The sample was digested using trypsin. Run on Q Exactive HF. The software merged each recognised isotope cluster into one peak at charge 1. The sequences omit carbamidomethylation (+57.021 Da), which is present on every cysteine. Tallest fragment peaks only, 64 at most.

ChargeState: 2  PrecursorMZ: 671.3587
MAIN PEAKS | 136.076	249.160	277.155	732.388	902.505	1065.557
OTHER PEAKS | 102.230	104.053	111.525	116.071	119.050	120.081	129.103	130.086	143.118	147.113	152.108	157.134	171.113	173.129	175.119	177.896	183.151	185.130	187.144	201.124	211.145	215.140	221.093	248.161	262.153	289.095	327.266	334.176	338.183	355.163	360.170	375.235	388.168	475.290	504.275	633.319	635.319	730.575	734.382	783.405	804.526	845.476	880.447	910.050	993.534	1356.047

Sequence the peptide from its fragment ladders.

Taking the precursor at m/z 671.3587 with its charge of 2+, we get a neutral mass of 1340.703 Da.

y ladder, read from the C-terminal end, beginning with water plus a proton (19.018):
y1 175.119: +156.101 = R
y2 262.153: +87.034 = S
y3 375.235: +113.082 = L/I
y4 504.275: +129.040 = E
y5 633.319: +129.044 = E
y6 732.388: +99.069 = V
y7 845.476: +113.088 = L/I
y8 902.505: +57.029 = G
y9 1065.557: +163.052 = Y
MH+ minus the last y ion: 276.15 = a gap, perhaps L/I + Y

These steps get as far as (276.15 Da)YGLVEELSR, leaving the gaps open. Any L could be I.

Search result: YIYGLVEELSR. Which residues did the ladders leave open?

276.15 = YI (calculated 276.147)
Calculated mass 1340.698 Da; observed 1340.703 Da.

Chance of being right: 0.99
Assignments:
136.076  imm. Y
249.160  a2
1065.557  y9
902.505  y8
277.155  b2
732.388  y6
633.319  y5
334.176  internal IYG
175.119  y1
221.093  internal YG
201.124  internal LS
375.235  y3
171.113  internal GL
143.118  internal GL-CO
504.275  y4
173.129  internal LS-CO
845.476  y7
262.153  y2